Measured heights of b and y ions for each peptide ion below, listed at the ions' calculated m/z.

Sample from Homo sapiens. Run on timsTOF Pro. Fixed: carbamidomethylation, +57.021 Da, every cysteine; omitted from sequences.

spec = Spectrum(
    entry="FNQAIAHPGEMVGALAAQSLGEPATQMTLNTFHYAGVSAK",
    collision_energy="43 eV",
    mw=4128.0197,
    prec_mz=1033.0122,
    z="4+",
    msms=[(648.314, 357, "b12++"), (712.343, 678, "b14++"), (768.885, 576, "b15++"), (804.404, 773, "b16++"), (832.431, 314, "y8"), (839.922, 999, "b17++"), (947.467, 270, "b19++"), (968.983, 846, "y18++"), (1032.520, 387, "b21++"), (1062.015, 518, "y20++"), (1097.042, 605, "b22++"), (1162.073, 532, "y22++"), (1226.102, 525, "y23++"), (1261.621, 663, "y24++")]
)

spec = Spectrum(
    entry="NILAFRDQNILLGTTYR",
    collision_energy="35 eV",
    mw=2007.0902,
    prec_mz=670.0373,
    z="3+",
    msms=[(341.218, 708, "b3"), (536.780, 999, "b9++"), (540.278, 477, "y4"), (597.299, 902, "y5"), (710.383, 604, "y6"), (823.467, 537, "y7"), (834.447, 507, "y14++"), (890.989, 813, "y15++"), (1072.553, 268, "b9")]
)

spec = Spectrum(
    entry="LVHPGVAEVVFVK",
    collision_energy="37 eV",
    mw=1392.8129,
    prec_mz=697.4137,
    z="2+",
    msms=[(350.219, 979, "b3"), (393.250, 278, "y3"), (720.429, 350, "y6"), (791.466, 679, "y7"), (803.441, 999, "b8"), (890.535, 463, "y8"), (902.509, 381, "b9"), (947.556, 783, "y9"), (1044.609, 93, "y10"), (1148.646, 649, "b11"), (1247.715, 669, "b12")]
)

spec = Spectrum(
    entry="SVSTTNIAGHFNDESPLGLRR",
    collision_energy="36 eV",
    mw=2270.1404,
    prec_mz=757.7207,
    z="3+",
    msms=[(464.272, 711, "y8++"), (578.807, 981, "y10++"), (590.278, 216, "b6"), (652.341, 198, "y11++"), (703.362, 801, "b7"), (749.381, 774, "y13++"), (774.399, 522, "b8"), (784.900, 783, "y14++"), (841.442, 981, "y15++"), (898.464, 603, "y16++"), (927.537, 765, "y8"), (948.987, 693, "y17++"), (999.511, 891, "y18++"), (1043.027, 999, "y19++")]
)

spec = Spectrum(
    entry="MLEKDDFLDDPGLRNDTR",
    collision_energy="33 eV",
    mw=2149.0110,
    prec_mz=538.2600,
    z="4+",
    msms=[(374.174, 670, "b3"), (391.194, 712, "y3"), (464.752, 999, "y8++"), (522.265, 978, "y9++"), (617.296, 797, "b5"), (636.321, 967, "y11++"), (661.338, 457, "y5"), (709.855, 584, "y12++"), (732.323, 819, "b6"), (879.392, 446, "b7")]
)

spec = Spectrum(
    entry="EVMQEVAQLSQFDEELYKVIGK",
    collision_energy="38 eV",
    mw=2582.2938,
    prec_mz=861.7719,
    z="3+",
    msms=[(229.118, 804, "b2"), (317.218, 478, "y3"), (360.159, 521, "b3"), (410.768, 817, "y7++"), (416.287, 502, "y4"), (488.217, 339, "b4"), (539.811, 635, "y9++"), (544.382, 220, "y5"), (617.260, 465, "b5"), (670.858, 421, "y11++"), (707.445, 415, "y6"), (716.328, 396, "b6"), (734.888, 999, "y12++"), (778.404, 390, "y13++"), (787.365, 572, "b7"), (834.946, 974, "y14++"), (898.975, 553, "y15++"), (915.424, 126, "b8"), (934.494, 628, "y16++"), (949.572, 333, "y8"), (984.028, 855, "y17++"), (1048.549, 949, "y18++"), (1078.614, 377, "y9"), (1112.578, 383, "y19++"), (1178.099, 641, "y20++"), (1193.641, 57, "y10"), (1243.599, 163, "b11"), (1340.710, 534, "y11"), (1555.800, 258, "y13")]
)

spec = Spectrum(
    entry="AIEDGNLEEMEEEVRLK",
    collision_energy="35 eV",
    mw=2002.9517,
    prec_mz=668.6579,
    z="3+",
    msms=[(416.298, 591, "y3"), (515.366, 471, "y4"), (600.262, 327, "b6"), (644.409, 603, "y5"), (646.314, 515, "y10++"), (702.856, 641, "y11++"), (759.877, 547, "y12++"), (773.452, 534, "y6"), (788.388, 999, "y13++"), (842.389, 308, "b8"), (845.901, 459, "y14++"), (902.494, 207, "y7"), (910.423, 616, "y15++"), (966.965, 760, "y16++"), (1033.535, 811, "y8"), (1162.577, 352, "y9"), (1291.620, 151, "y10")]
)

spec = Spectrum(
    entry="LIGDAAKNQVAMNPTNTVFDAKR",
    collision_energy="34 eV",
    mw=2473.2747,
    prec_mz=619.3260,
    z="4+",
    msms=[(374.251, 638, "y3"), (392.222, 971, "b8++"), (470.261, 500, "b5"), (475.756, 999, "y8++"), (489.278, 574, "y4"), (574.807, 888, "y10++"), (636.346, 870, "y5"), (669.393, 620, "b7"), (735.415, 481, "y6"), (836.462, 527, "y7"), (950.505, 370, "y8"), (1051.553, 518, "y9"), (1148.606, 278, "y10"), (1563.795, 694, "y14")]
)

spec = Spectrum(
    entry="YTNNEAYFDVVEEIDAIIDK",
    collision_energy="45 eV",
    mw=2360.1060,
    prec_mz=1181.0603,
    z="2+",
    msms=[(262.140, 564, "y2"), (375.224, 755, "y3"), (488.308, 930, "y4"), (559.345, 999, "y5"), (622.247, 679, "b5"), (674.372, 633, "y6"), (693.284, 519, "b6"), (787.456, 519, "y7"), (856.347, 770, "b7"), (916.499, 534, "y8"), (1003.416, 69, "b8"), (1045.541, 442, "y9"), (1118.443, 175, "b9"), (1144.610, 496, "y10"), (1243.678, 412, "y11"), (1316.579, 397, "b11"), (1505.773, 374, "y13"), (1574.665, 488, "b13")]
)

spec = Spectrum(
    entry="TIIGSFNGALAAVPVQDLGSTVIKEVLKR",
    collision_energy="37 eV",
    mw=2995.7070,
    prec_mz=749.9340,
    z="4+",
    msms=[(586.872, 325, "y10++"), (615.382, 356, "y11++"), (644.409, 363, "y5"), (671.924, 422, "y12++"), (729.438, 283, "y13++"), (733.388, 31, "b7"), (772.504, 211, "y6"), (790.409, 156, "b8"), (793.467, 522, "y14++"), (843.001, 180, "y15++"), (861.446, 360, "b9"), (885.588, 86, "y7"), (891.528, 999, "y16++"), (941.062, 239, "y17++"), (974.531, 225, "b10"), (976.581, 235, "y18++"), (984.656, 270, "y8"), (1012.099, 183, "y19++"), (1045.568, 73, "b11"), (1068.641, 259, "y20++"), (1085.704, 287, "y9"), (1116.605, 252, "b12"), (1132.670, 283, "y22++"), (1172.736, 204, "y10"), (1229.758, 173, "y11")]
)

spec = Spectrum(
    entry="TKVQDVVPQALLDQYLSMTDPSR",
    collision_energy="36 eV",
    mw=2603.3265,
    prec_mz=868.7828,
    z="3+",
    msms=[(359.204, 376, "y3"), (457.277, 444, "b4"), (474.231, 376, "y4"), (533.798, 999, "b10++"), (575.278, 290, "y5"), (590.340, 777, "b11++"), (599.282, 367, "y10++"), (646.882, 965, "b12++"), (671.372, 632, "b6"), (706.319, 606, "y6"), (713.338, 905, "y12++"), (769.880, 205, "y13++"), (770.441, 504, "b7"), (793.351, 802, "y7"), (849.957, 683, "b15++"), (867.493, 290, "b8"), (906.435, 743, "y8"), (906.499, 666, "b16++"), (917.954, 504, "y16++"), (950.015, 819, "b17++"), (995.552, 393, "b9"), (1066.589, 546, "b10"), (1069.498, 359, "y9"), (1179.673, 376, "b11"), (1197.557, 555, "y10"), (1312.584, 683, "y11")]
)

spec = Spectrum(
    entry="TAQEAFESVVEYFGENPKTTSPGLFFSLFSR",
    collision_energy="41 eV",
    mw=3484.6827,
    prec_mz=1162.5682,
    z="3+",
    msms=[(430.193, 694, "b4"), (501.230, 953, "b5"), (648.299, 999, "b6"), (777.341, 500, "b7"), (903.472, 278, "y7"), (963.442, 842, "b9"), (964.499, 83, "y17++"), (1066.544, 453, "y19++"), (1148.076, 684, "y20++"), (1170.631, 546, "y10"), (1191.553, 379, "b11"), (1262.131, 583, "y22++"), (1419.703, 231, "y25++"), (1493.237, 462, "y26++"), (1528.756, 481, "y27++")]
)

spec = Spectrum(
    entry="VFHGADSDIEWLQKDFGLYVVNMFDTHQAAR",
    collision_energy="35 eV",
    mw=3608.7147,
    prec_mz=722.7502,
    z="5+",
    msms=[(384.203, 211, "b3"), (445.252, 544, "y4"), (473.230, 704, "y8++"), (512.262, 596, "b5"), (538.751, 916, "y9++"), (582.311, 205, "y5"), (595.772, 999, "y10++"), (627.289, 365, "b6"), (645.306, 544, "y11++"), (694.841, 615, "y12++"), (776.372, 781, "y13++"), (798.385, 621, "y7"), (829.348, 512, "b8"), (942.432, 435, "b9"), (945.454, 512, "y8"), (973.458, 500, "b17++"), (1030.000, 519, "b18++"), (1071.474, 365, "b10"), (1076.494, 410, "y9"), (1190.537, 371, "y10"), (1257.553, 314, "b11"), (1289.606, 301, "y11"), (1370.638, 243, "b12"), (1498.696, 147, "b13")]
)

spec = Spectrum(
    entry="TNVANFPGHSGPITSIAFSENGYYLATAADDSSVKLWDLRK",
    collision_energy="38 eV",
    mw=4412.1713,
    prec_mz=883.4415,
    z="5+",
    msms=[(315.166, 322, "b3"), (416.298, 118, "y3"), (531.325, 651, "y4"), (647.315, 545, "b6"), (673.875, 250, "y11++"), (697.347, 894, "b14++"), (717.404, 631, "y5"), (802.426, 447, "y14++"), (832.923, 999, "b17++"), (852.949, 723, "y15++"), (888.468, 572, "y16++"), (906.457, 572, "b18++"), (945.010, 782, "y17++"), (949.973, 401, "b19++"), (958.583, 506, "y7"), (1026.542, 473, "y18++"), (1136.584, 605, "y20++"), (1603.844, 276, "y14")]
)